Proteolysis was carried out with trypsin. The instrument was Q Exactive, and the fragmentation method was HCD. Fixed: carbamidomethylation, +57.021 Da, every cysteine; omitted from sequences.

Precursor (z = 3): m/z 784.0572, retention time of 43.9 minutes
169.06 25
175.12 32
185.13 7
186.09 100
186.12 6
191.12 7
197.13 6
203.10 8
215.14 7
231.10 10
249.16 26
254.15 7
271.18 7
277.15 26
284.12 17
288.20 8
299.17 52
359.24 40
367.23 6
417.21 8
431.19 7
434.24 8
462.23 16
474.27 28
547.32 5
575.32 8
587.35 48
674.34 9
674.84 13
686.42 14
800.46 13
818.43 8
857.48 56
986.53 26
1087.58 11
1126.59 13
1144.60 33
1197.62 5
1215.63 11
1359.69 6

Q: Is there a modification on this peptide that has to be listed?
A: No.

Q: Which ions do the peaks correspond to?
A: 175.12 (y1 +R), 288.20 (y2 +I), 359.24 (y3 +A), 474.27 (y4 +D), 587.35 (y5 +L), 686.42 (y6 +V), 800.46 (y7 +N), 857.48 (y8 +G), 986.53 (y9 +E), 1087.58 (y10 +T), 1144.60 (y11 +G), 1215.63 (y12 +A), 1359.69 (y14 +GS), 186.09 (b2 +GQ), 299.17 (b3 +I), 462.23 (b4 +Y), 575.32 (b5 +I), 1126.59 (y11-H2O), 1197.62 (y12-H2O), 169.06 (b2-NH3), 271.18 (a3), 434.24 (a4), 547.32 (a5), 185.13 (internal IA), 203.10 (internal TE-CO), 231.10 (internal TE), 249.16 (internal IY-CO), 277.15 (internal IY)

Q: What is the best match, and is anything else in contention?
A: GQIYIATEDGSAGTEGNVLDAIR
Posterior probability: 99%

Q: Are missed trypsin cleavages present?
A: None were missed.

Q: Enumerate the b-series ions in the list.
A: b2, b3, b4 and b5.

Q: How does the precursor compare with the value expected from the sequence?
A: The computed m/z is 784.0556; the error is therefore +2.1 ppm.

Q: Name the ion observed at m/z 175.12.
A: The peak at m/z 175.12 comes from y1, that is, the last residue (R), charge 1+.